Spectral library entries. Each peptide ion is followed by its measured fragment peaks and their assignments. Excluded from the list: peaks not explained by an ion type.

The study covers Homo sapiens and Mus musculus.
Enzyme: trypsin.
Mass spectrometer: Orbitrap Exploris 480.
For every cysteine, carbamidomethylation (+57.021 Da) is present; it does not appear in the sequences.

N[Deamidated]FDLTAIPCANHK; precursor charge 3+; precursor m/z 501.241
120.0804	71	F immonium
129.1018	14	y1-H2O+
130.0858	7	y1-NH3+
147.1123	11	y1+
173.0916	14	internal-TA
201.1228	36	internal-DL-CO
229.1176	14	internal-DL
235.1070	90	a2+
263.1019	21	b2+
266.1610	10	y2-H2O+
284.1718	16	y2+
312.1548	25	internal-DLT-H2O
330.1653	11	internal-DLT
355.1589	5	y6-NH3++
363.6707	34	y6++
378.1290	32	b3+
398.2132	7	y3+
401.2020	7	internal-DLTA
443.1705	11	internal-PCAN
451.2419	2	y4-H2O+
452.2233	3	y4-NH3+
469.2509	11	y4+
483.1756	3	internal-CANH
491.2125	3	b4+
574.2499	7	b5-H2O+
580.2278	15	internal-PCANH
612.2560	5	y5-NH3+
629.2811	16	y5+
645.2870	8	b6-H2O+
663.2988	3	b6+
709.3096	16	y6-NH3+
726.3336	100	y6+
839.4141	6	y7+
893.4308	1	y8-NH3+
910.4492	6	y8+
1011.4973	4	y9+
Confidence in the match: 99%

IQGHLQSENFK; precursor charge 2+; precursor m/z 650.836
120.0805	96	F immonium
129.1019	72	y1-H2O+
130.0859	45	y1-NH3+
147.1124	87	y1+
167.0924	42	internal-GH-CO
186.0868	12	internal-QG
195.0871	62	internal-GH
223.1548	13	internal-HL-CO
225.1227	30	b2-NH3+
242.1492	47	b2+
251.1496	18	internal-HL
276.1706	12	y2-H2O+
294.1804	54	y2+
299.1710	20	b3+
308.1714	32	internal-GHL
323.1455	27	internal-QGH
331.1242	12	internal-SEN
418.2194	8	b4-H2O+
419.2028	17	b4-NH3+
436.2298	72	b4+
493.2438	5	y8-NH3++
501.7528	46	y8++
521.3185	18	a5+
530.2636	33	y9++
549.3139	27	b5+
585.2874	37	y10-H2O++
585.7828	53	y10-NH3++
594.2928	23	y10++
624.2983	67	y5+
677.3714	21	b6+
734.3459	15	y6-H2O+
735.3300	40	y6-NH3+
752.3563	68	y6+
764.4033	7	b7+
848.4127	9	y7-NH3+
865.4391	100	y7+
875.4343	10	b8-H2O+
876.4108	6	b8-NH3+
893.4445	19	b8+
979.4919	4	a9+
984.4863	4	y8-H2O+
989.4741	4	b9-H2O+
1002.4960	27	y8+
1007.4908	25	b9+
1041.5043	10	y9-H2O+
1042.4939	19	y9-NH3+
1059.5189	100	y9+
1126.5667	4	a10+
1136.5563	2	b10-H2O+
1137.5398	3	b10-NH3+
1154.5565	8	b10+
1170.5544	11	y10-NH3+
1187.5743	5	y10+
Confidence in the match: 99%

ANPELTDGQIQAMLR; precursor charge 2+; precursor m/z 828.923
158.0918	4	a2+
169.0602	9	b2-NH3+
175.1184	20	y1+
186.0867	21	b2+
199.1071	41	internal-PE-CO
212.1024	5	internal-NP
215.1382	6	internal-LT
227.1019	100	internal-PE
242.1492	3	internal-QI
266.1125	4	b3-NH3+
271.1758	3	y2-NH3+
283.1393	4	b3+
288.2021	8	y2+
340.1859	35	internal-PEL
341.1444	4	internal-NPE
384.1876	3	a4+
395.1552	13	b4-NH3+
402.1607	3	internal-TDGQ
412.1817	10	b4+
419.2429	8	y3+
441.2336	7	internal-PELT
490.2792	17	y4+
508.2397	5	b5-NH3+
525.2663	4	b5+
556.2596	11	internal-PELTD
601.3110	4	y5-NH3+
609.2844	2	b6-NH3+
613.2822	2	internal-PELTDG
614.3295	1	y11-H2O++
618.3381	22	y5+
626.3141	1	b6+
727.3760	7	y13-H2O++
727.8743	8	y13-H2O++ isotope
731.4215	21	y6+
736.3823	11	y13++
741.3378	4	b7+
859.4783	9	y7+
899.4745	3	y8-NH3+
916.4998	62	y8+
1014.5004	3	y9-NH3+
1031.5264	49	y9+
1114.5708	5	y10-H2O+
1115.5831	6	y10-H2O+ isotope
1132.5742	90	y10+
1227.6445	5	y11-H2O+
1245.6592	55	y11+
1356.6862	5	y12-H2O+
1374.7020	15	y12+
1471.7522	14	y13+
Confidence in the match: 99%

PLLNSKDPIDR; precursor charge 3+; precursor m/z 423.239
175.1186	47	y1+
183.1488	50	a2+
211.1437	22	b2+
250.6445	18	y4++
290.1453	8	y2+
324.2279	5	b3+
403.2298	15	y3+
472.7437	7	y8++
483.2553	6	y4-NH3+
500.2826	100	y4+
529.2852	6	y9++
615.3090	18	y5+
743.4059	4	y6+
830.4325	7	y7+
927.4561	2	y8-NH3+
944.4770	8	y8+
1057.5559	1	y9+
Confidence in the match: 99%

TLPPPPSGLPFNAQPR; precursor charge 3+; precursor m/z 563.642
120.0805	43	F immonium
175.1186	23	y1+
187.1437	89	a2+
195.1124	15	internal-PP
215.1385	27	b2+
217.1331	38	internal-PF-CO
242.1128	6	internal-PSG
245.1279	17	internal-PF
255.1448	15	y2-NH3+
272.1713	26	y2+
314.1477	3	internal-NAQ
339.1656	11	internal-PPSG
355.1981	4	internal-PSGL
359.1708	11	internal-PFN
400.2297	10	y3+
406.7056	8	y7-NH3++
415.2193	40	y7++
430.2083	6	internal-PFNA
436.2195	5	internal-PPPSG
452.2505	18	internal-PPSGL
471.2667	28	y4+
533.2715	38	internal-PPPPSG
549.3023	17	internal-PPPSGL
568.2830	9	y5-NH3+
585.3101	92	y5+
640.8406	31	y12++
689.3659	13	y13++
715.3481	8	y6-NH3+
719.4067	4	a8+
729.3917	5	b8-H2O+
732.3774	63	y6+
747.4022	10	b8+
812.4039	10	y7-NH3+
829.4294	100	y7+
999.5311	2	y9+
1086.5696	5	y10+
1183.6212	17	y11+
1280.6743	16	y12+
1377.7258	2	y13+
Confidence in the match: 99%